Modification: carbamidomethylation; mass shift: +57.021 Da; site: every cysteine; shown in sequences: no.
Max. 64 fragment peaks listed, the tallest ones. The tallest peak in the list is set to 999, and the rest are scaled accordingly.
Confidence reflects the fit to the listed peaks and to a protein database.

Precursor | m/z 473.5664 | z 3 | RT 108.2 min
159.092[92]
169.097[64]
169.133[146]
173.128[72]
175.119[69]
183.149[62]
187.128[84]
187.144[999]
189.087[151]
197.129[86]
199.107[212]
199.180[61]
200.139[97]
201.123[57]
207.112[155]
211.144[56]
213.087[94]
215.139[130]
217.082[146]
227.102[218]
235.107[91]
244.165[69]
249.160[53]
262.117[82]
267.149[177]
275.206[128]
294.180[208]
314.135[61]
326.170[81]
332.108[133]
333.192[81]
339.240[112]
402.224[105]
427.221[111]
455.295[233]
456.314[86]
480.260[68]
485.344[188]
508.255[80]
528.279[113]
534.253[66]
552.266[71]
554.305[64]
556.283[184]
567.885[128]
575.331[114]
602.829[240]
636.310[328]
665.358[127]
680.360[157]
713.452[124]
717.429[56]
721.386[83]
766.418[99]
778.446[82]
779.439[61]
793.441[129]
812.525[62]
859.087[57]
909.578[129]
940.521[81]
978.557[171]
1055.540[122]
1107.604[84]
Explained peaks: 294.180 [y2 +FK]; 552.266 [y4 +EE]; 680.360 [y5 +K]; 793.441 [y6 +L]; 940.521 [y7 +F]; 1055.540 [y8 +D]; 528.279 [y8++]; 636.310 [y10++ +SE]; 235.107 [b2 +FS]; 534.253 [y4-H2O]; 207.112 [a2]
Candidate: FSEDFLKEEFK
ID confidence: 99%
Explained intensity: 19%
Backbone bonds with an ion: 8 of 10
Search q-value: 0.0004
Residues whose order the peaks leave open: F10-K11
Further peaks fit a co-eluting peptide: TIPESIINEFKK/3 at m/z 473.60, with 215.139 [b2]; 275.206 [y2]; 665.358 [y5]; 778.446 [y6]; 978.557 [y8]; 1107.604 [y9]

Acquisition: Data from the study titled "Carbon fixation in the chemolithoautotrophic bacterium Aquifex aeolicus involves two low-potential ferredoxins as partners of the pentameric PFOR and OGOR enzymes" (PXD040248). The analysed material came from Aquifex aeolicus. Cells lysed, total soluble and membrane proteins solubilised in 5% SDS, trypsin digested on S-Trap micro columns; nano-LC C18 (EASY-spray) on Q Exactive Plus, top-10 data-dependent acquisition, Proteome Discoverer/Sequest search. Sample details: strain: VF5; material: cells; medium: SME mineral medium with H2/CO2 and thiosulfate; time: late exponential phase; extract: soluble fraction. The protein sample was treated with trypsin for digestion. Which fragmentation method? HCD.